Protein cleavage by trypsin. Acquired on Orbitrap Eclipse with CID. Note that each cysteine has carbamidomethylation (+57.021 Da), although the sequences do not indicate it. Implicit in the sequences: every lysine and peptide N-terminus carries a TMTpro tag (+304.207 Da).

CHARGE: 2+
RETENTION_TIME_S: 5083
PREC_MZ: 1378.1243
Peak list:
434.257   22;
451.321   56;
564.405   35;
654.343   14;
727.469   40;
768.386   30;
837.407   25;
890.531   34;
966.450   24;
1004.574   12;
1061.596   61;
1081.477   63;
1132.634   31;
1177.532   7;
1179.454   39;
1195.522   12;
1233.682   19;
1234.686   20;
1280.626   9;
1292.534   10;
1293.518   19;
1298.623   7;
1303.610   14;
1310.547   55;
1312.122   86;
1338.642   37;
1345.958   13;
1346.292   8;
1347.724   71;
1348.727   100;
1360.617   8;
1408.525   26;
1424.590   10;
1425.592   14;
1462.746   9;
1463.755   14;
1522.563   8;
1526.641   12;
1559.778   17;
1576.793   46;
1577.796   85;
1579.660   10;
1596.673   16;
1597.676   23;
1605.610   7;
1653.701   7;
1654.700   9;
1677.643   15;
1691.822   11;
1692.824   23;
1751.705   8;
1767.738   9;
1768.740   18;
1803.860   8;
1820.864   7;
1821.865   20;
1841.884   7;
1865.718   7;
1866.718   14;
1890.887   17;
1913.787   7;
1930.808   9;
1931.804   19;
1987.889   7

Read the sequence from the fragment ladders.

For precursor m/z 1378.1243 and charge 2+: neutral mass 2754.234 Da.

Series: y; read from: C-terminus; start: water plus a proton (19.018):
y1 451.321: +432.303 = K(+304.21)
y2 564.405: +113.084 = L/I
y3 727.469: +163.064 = Y
y4 890.531: +163.062 = Y
y5 1004.574: +114.043 = N
y6 1061.596: +57.022 = G
y7 1132.634: +71.038 = A
y8 1233.682: +101.048 = T
y9 1347.724: +114.042 = N
y10 1462.746: +115.022 = D
y11 1576.793: +114.047 = N
y12 1691.822: +115.029 = D
y13 1820.864: +129.042 = E
Spacing between the final y ion and MH+: 934.38 = a gap, left open

b series, N-terminal end first, starting from the mass of a proton (1.007):
b1 434.257: +433.250 = E with the terminal +304.21
b3 654.343: +220.086 = possibly G + Y (order not shown)
b4 768.386: +114.043 = N
b(n) 1179.454: +411.068 = a gap, left open
b(n) 1408.525: +229.071 = possibly D + N (order not shown)
b(n) 1522.563: +114.038 = N
b(n) 1865.718: +343.155 = a gap, left open

Given the precursor mass, the b ion at 768.386 and the y ion at 1820.864 break bonds that are 167.00 apart: S(+79.97)

Putting the steps together: E<gap 220.086>NS(ph)EDNDNTAGNYYLK. This is not a full sequence. Leu and Ile weigh the same, so both are written L.

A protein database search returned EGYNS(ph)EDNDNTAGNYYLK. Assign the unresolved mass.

Gap 220.086 -> GY (220.085)
The peptide's calculated mass is 2754.231 Da.

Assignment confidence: 99%
Peak identities:
434.257	b1+
451.321	y1+
564.405	y2+
654.343	b3+
727.469	y3+
768.386	b4+
837.407	b5-H3PO4+
890.531	y4+
966.450	b6-H3PO4+
1004.574	y5+
1061.596	y6+
1081.477	b7-H3PO4+
1132.634	y7+
1179.454	b7+
1195.522	b8-H3PO4+
1233.682	y8+
1234.686	y8+ iso1
1310.547	b9-H3PO4+
1347.724	y9+
1348.727	y9+ iso1
1408.525	b9+
1424.590	b10-H3PO4+
1425.592	b10-H3PO4+ iso1
1462.746	y10+
1463.755	y10+ iso1
1522.563	b10+
1559.778	y11-NH3+
1576.793	y11+
1577.796	y11+ iso1
1596.673	b12-H3PO4+
1597.676	b12-H3PO4+ iso1
1605.610	b11-H2O+
1653.701	b13-H3PO4+
1654.700	b13-H3PO4+ iso1
1691.822	y12+
1767.738	b14-H3PO4+
1768.740	b14-H3PO4+ iso1
1820.864	y13+
1865.718	b14+
1866.718	b14+ iso1
1930.808	b15-H3PO4+
1931.804	b15-H3PO4+ iso1